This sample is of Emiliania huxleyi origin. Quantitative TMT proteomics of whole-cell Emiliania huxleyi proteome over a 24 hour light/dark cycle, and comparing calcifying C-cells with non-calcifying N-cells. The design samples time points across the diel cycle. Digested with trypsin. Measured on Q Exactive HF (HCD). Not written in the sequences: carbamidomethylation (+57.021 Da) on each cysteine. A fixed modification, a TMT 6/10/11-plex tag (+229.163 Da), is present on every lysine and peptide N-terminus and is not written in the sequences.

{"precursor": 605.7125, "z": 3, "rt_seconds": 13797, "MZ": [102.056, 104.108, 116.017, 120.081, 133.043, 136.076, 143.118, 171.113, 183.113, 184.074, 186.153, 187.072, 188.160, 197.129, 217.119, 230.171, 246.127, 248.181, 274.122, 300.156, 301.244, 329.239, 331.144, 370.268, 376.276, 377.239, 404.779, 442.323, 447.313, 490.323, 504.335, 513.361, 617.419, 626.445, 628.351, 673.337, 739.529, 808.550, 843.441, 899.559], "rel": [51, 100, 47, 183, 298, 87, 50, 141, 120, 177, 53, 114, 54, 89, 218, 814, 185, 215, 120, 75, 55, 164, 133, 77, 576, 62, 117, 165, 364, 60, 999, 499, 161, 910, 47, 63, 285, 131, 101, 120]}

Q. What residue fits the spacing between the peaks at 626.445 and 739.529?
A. The gap amounts to 113.084; the matching residue is leucine or isoleucine (L/I) at residue mass 113.084.

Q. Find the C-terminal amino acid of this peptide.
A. That is lysine (K).

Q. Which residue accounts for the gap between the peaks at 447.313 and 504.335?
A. A difference of 57.022 is observed; it matches glycine (G), residue mass 57.021.

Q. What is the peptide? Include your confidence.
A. VLALICLGEIGAK
Match confidence: 99%

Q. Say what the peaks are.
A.
m/z 102.056: E immonium
m/z 133.043: C(cam) immonium
m/z 143.118: internal LG-CO
m/z 171.113: internal LG
m/z 187.072: internal GE
m/z 230.171: cleaved tag
m/z 246.127: internal IC-CO
m/z 274.122: internal IC
m/z 300.156: internal LGE
m/z 301.244: a1
m/z 329.239: b1
m/z 331.144: internal CLG
m/z 376.276: y1
m/z 442.323: b2
m/z 447.313: y2
m/z 504.335: y3
m/z 513.361: b3
m/z 617.419: y4
m/z 626.445: b4
m/z 739.529: b5
m/z 899.559: b6

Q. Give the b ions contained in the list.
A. b1, b2, b3, b4, b5 and b6.

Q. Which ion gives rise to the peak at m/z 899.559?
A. mz=899.559; ion=b6; description=the first 6 residues (VLALIC), charge 1+

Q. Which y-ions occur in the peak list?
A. y1, y2, y3 and y4.

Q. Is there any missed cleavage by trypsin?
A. No.